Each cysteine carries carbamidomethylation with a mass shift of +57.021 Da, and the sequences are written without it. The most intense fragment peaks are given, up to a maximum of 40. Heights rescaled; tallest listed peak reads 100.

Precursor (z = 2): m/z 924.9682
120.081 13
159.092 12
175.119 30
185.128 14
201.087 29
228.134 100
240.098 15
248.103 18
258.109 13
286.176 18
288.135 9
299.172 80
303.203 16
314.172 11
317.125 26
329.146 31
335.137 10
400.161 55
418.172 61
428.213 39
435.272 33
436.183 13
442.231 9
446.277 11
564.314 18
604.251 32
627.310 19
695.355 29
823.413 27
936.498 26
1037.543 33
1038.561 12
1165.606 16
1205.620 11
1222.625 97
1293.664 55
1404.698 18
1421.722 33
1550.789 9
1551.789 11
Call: (carb)-ALAEQAGQTLQMEFLR
Confidence in the match: firm
Modified residues: carbamylation on the N-terminus
Precursor mass error: +1.0 ppm
Stretches of unproven order: A1-L2, F14-L15
Interpreted peaks: {"y1": 175.119, "y3": 435.272, "y4": 564.314, "y5": 695.355, "y6": 823.413, "y7": 936.498, "y8": 1037.543, "y9": 1165.606, "y10": 1222.625, "y11": 1293.664, "y12": 1421.722, "b2": 228.134, "b3": 299.172, "b4": 428.213, "b6": 627.310, "y12-NH3": 1404.698, "internal LA": 185.128, "internal AE": 201.087, "internal EQ-H2O": 240.098, "internal EQ": 258.109, "internal LAE": 314.172, "internal AEQ": 329.146, "internal LAEQ": 442.231, "Imm-F": 120.081}

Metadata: This sample is of Homo sapiens origin. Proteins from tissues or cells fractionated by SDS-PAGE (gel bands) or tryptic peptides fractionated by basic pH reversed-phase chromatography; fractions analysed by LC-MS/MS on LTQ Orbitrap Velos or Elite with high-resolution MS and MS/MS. Recorded for this sample: clinical group: histologically normal; time: adult; material: monocytes; extract: basic reversed-phase peptide fractionation; method: basic reversed-phase fractionation, LTQ Orbitrap Elite; fraction: 22. Fragmentation was done with HCD.